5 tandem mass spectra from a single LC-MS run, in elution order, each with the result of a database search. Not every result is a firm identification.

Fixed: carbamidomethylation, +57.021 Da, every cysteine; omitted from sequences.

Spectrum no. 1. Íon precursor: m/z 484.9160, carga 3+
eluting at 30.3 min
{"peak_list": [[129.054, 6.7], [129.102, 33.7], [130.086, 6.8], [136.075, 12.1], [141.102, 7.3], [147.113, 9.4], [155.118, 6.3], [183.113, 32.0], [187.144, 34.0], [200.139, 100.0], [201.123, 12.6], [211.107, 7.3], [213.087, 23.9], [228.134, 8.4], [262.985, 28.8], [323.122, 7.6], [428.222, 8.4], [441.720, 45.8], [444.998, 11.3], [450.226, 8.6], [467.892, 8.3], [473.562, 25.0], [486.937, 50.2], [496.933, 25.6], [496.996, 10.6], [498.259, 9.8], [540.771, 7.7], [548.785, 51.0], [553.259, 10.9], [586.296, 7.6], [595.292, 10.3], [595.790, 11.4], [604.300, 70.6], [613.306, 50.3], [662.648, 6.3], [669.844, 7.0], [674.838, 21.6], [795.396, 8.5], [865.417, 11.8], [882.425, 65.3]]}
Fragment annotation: y1 (147.113); y4 (553.259); y6 (795.396); y7 (882.425); y7++ (441.720); y8++ (498.259); y9++ (548.785); y10++ (613.306); y11++ (669.844); b2 (228.134); y1-H2O (129.102); y1-NH3 (130.086); y7-NH3 (865.417); y10-H2O++ (604.300); b2-NH3 (211.107); a2 (200.139); int(IS-H2O) (183.113); int(IS) (201.123); Imm-Y (136.075)
Putative peptide: NLETISNKQ[Deamidated]NYK (prob. 0.60); else NLETISNKQN[Deamidated]YK (prob. 0.35)

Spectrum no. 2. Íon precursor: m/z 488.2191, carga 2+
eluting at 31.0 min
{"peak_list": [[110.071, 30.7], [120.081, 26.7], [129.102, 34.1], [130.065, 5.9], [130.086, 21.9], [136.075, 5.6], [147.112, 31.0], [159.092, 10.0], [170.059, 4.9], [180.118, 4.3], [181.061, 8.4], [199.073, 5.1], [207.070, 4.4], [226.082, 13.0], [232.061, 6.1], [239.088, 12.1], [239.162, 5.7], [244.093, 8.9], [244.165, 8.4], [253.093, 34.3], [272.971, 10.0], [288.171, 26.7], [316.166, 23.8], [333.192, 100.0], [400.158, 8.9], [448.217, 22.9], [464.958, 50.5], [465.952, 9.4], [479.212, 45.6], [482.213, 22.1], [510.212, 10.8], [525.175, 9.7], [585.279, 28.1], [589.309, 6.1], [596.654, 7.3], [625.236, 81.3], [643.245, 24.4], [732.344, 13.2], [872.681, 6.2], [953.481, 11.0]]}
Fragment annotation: y1 (147.112); y2 (333.192); y3 (448.217); y4 (585.279); y5 (732.344); b2 (244.093); b5 (643.245); y1-H2O (129.102); y1-NH3 (130.086); y2-NH3 (316.166); b2-H2O (226.082); b4-H2O (510.212); b5-H2O (625.236); precursor-H2O++ (479.212); int(HN[Deamidated]) (253.093); int(FHN[Deamidated]) (400.158); Imm-H (110.071); Imm-F (120.081); Imm-W (159.092)
Putative peptide: ENFHN[Deamidated]WK (prob. 0.99)
Precursor error: -1.0 ppm
Bonds covered: 5 of 6
Stretches of unproven order: E1-N2

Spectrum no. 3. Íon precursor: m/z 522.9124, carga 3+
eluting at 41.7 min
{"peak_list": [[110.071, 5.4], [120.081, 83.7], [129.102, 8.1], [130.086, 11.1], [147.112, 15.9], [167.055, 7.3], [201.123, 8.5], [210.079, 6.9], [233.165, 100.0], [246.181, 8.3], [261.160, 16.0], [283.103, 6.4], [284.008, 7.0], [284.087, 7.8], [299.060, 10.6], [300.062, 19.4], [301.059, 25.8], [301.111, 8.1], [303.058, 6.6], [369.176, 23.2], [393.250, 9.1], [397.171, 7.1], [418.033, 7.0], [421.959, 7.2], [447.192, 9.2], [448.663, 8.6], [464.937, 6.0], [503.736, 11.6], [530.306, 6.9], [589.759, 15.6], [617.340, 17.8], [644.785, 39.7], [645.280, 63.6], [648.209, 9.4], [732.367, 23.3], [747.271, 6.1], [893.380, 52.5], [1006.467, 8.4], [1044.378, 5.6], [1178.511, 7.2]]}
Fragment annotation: y1 (147.112); y2 (246.181); y3 (393.250); y4 (530.306); y5 (617.340); y6 (732.367); b2 (261.160); y1-H2O (129.102); y1-NH3 (130.086); y11-H2O++ (644.785); y11-NH3++ (645.280); a2 (233.165); Imm-H (110.071); Imm-F (120.081)
Putative peptide: FIQ[Deamidated]GDICDSHFVK (prob. 0.98)
Precursor error: -2.0 ppm
Bonds covered: 7 of 12
Stretches of unproven order: F1-I2, Q3-C7

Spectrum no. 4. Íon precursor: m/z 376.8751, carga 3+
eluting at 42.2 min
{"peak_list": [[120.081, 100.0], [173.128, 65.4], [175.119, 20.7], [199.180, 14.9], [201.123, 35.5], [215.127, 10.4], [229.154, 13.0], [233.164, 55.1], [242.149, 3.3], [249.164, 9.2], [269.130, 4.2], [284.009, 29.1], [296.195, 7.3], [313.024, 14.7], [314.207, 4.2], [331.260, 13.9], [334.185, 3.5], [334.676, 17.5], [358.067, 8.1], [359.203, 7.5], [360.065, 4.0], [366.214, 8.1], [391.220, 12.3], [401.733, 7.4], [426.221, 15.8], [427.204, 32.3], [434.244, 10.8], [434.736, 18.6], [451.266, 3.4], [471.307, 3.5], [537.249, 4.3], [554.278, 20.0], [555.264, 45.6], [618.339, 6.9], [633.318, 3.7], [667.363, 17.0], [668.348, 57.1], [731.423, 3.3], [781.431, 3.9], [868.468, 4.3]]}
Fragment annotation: y1 (175.119); y3 (427.204); y4 (555.264); y5 (668.348); y5++ (334.676); y6 (781.431); y6++ (391.220); y7 (868.468); y7++ (434.736); y7-NH3++ (426.221); a2 (233.164); int(IS-CO) (173.128); int(IS) (201.123); int(LQ) (242.149); int(ISL-H2O) (296.195); int(ISL) (314.207); Imm-F (120.081)
Putative peptide: FISLLQHN[Deamidated]R (prob. 0.55); else FISLLQ[Deamidated]HNR (prob. 0.45)

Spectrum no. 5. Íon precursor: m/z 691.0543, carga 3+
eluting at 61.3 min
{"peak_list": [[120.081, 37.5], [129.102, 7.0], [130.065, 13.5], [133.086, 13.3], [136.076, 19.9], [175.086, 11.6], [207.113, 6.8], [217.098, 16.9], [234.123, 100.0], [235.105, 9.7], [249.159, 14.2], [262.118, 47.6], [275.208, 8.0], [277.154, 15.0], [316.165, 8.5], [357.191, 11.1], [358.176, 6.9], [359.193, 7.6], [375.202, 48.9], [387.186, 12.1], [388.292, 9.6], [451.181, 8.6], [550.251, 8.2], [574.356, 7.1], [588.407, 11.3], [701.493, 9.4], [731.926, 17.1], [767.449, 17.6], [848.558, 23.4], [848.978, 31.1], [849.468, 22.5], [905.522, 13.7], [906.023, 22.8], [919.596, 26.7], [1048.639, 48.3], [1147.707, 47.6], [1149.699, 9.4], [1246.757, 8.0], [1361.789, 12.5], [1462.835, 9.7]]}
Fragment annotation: y2 (275.208); y3 (388.292); y5 (588.407); y6 (701.493); y7 (848.558); y8 (919.596); y9 (1048.639); y10 (1147.707); y10++ (574.356); y12 (1361.789); y13 (1462.835); y13++ (731.926); y14++ (767.449); y15++ (848.978); y16++ (905.522); b2 (262.118); b3 (375.202); y1-H2O (129.102); b3-H2O (357.191); b3-NH3 (358.176); a2 (234.123); int(YA-CO) (207.113); int(YA) (235.105); int(LY-CO) (249.159); int(LY) (277.154); int(ATDV) (387.186); int(YATD) (451.181); Imm-F (120.081); Imm-Y (136.076); y16++ isotope (906.023)
Putative peptide: NFLYATDVVEAFLTVLKK (prob. 0.99)
Precursor error: +0.5 ppm
Bonds covered: 13 of 17
Stretches of unproven order: N1-F2, D7-V8, T14-V15

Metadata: Species: Homo sapiens. The digestion used trypsin. Tandem mass spectra were obtained by HCD.